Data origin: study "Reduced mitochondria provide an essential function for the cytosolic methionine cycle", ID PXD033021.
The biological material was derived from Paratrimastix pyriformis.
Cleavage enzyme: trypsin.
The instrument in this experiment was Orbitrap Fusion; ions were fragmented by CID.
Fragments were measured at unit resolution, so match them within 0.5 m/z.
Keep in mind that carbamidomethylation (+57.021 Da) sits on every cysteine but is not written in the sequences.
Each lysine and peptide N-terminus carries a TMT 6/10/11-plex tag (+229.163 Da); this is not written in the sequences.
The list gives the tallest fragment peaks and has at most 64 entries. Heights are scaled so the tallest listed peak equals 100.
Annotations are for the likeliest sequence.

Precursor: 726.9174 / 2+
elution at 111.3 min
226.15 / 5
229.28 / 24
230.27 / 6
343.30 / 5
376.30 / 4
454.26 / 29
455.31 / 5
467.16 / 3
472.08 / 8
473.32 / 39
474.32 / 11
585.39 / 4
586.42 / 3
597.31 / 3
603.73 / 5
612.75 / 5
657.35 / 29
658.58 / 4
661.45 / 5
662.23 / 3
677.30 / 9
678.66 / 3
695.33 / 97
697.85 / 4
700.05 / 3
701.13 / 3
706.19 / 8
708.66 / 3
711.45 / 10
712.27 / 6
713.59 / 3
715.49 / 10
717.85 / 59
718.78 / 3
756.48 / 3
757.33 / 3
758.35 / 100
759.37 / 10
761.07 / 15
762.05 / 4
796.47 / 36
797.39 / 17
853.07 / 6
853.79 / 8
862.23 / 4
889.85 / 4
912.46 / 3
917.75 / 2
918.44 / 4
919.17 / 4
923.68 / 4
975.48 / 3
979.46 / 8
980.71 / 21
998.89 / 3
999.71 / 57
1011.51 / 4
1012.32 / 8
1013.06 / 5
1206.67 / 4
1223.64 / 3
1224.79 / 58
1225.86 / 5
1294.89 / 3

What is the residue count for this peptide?
12 residues long.

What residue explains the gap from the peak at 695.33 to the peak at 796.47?
The spacing comes out at 101.14. That corresponds to threonine (T), residue mass 101.05.

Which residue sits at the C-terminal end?
L/I = leucine or isoleucine.

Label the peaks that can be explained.
y(2) +PL (229.28), y(7) (695.33), y(8) +T (796.47), b(1) +L (343.30), b(4) +QSV (657.35), b(5) +T (758.35), b(7) +PG (912.46), b(8) +S (999.71), b(10) +PQ (1224.79), y(7)-H2O (677.30), b(10)-H2O (1206.67), y(4) or b(2)-NH3 (454.26), p-H2O^2 (717.85), b(5) iso1 (759.37), y(8) iso1 (797.39), b(10) iso1 (1225.86)

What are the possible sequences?
LQSVTPGSPQPL
Estimated confidence: firm, 99%